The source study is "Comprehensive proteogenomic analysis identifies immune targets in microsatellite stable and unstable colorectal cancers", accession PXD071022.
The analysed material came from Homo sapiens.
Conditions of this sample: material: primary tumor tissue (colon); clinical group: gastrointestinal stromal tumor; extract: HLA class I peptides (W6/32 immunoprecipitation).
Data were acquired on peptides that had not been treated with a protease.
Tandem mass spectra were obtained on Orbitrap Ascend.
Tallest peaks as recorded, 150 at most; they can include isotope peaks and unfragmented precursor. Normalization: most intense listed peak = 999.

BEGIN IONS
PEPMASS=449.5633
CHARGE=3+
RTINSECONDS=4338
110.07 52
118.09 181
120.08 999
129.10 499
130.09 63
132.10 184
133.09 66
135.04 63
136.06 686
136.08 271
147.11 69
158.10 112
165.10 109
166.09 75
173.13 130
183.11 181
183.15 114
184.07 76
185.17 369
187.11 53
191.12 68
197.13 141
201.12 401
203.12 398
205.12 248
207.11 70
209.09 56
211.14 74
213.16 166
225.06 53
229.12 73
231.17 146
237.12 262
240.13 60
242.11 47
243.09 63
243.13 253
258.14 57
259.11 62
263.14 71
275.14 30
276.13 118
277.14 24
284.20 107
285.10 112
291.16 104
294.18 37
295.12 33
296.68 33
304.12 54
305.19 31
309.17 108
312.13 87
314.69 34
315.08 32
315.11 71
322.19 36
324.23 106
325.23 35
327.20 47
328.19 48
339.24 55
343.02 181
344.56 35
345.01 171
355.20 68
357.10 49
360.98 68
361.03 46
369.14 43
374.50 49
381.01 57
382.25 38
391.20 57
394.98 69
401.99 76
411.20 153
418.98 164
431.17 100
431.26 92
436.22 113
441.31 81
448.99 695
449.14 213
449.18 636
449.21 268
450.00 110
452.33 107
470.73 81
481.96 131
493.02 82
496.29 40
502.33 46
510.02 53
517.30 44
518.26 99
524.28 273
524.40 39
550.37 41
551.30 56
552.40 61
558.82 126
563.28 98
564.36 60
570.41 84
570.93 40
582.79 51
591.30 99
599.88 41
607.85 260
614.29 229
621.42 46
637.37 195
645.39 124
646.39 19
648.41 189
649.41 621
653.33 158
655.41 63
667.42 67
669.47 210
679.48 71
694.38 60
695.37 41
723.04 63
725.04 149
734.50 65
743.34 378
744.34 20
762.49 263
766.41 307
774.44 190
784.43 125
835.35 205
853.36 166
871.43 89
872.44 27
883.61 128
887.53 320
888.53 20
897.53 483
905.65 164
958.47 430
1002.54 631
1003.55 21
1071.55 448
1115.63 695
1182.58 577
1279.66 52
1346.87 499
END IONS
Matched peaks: 166.09 is y1 +F, 322.19 is y2 +R, 614.29 is y4 +YE, 743.34 is y5 +E, 871.43 is y6 +K, 436.22 is y6 2+, 958.47 is y7 +S, 1071.55 is y8 +I, 276.13 is b2 +FQ, 591.30 is b9 2+, 470.73 is y7-H2O 2+, 1182.58 is y9-NH3, 259.11 is b2-NH3, 582.79 is b9-NH3 2+, 449.21 is internal YER, 120.08 is immonium F, 136.08 is immonium Y, 277.14 is b2 iso1, 744.34 is y5 iso1, 872.44 is y6 iso1
Likeliest peptide: FQISKEYERF, 99%
Mass error: +1.1 ppm
Cleavages seen: 7 of 9
Residues whose order the peaks leave open: F1-Q2, Y7-E8